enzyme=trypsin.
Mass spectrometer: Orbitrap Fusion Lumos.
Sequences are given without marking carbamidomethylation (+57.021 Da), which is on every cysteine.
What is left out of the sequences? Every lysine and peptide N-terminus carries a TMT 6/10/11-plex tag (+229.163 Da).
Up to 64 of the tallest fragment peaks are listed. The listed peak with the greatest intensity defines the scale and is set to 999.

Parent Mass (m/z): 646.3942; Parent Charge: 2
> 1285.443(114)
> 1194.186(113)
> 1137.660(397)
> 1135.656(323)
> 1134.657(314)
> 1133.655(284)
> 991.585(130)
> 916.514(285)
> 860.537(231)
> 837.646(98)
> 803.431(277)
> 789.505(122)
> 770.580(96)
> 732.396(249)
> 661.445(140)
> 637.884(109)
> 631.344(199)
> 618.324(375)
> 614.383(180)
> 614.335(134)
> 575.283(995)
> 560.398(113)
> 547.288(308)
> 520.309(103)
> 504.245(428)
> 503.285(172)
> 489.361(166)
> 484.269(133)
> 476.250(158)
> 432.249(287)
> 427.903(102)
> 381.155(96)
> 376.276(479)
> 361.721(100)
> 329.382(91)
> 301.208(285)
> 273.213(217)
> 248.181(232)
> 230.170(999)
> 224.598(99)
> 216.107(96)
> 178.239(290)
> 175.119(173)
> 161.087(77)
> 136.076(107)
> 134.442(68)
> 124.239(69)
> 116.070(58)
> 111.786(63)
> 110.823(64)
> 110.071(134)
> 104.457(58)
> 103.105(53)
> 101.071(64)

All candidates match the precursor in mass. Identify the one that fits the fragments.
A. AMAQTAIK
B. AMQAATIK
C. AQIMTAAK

Answer: A

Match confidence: 99%
Peak assignments:
m/z 376.28: y1
m/z 489.36: y2
m/z 560.40: y3
m/z 661.45: y4
m/z 789.51: y5
m/z 860.54: y6
m/z 991.59: y7
m/z 301.21: b1
m/z 432.25: b2
m/z 503.29: b3
m/z 631.34: b4
m/z 732.40: b5
m/z 803.43: b6
m/z 916.51: b7
m/z 273.21: a1
m/z 637.88: parent-NH3 2+
m/z 101.07: imm(Q)
m/z 230.17: cleaved tag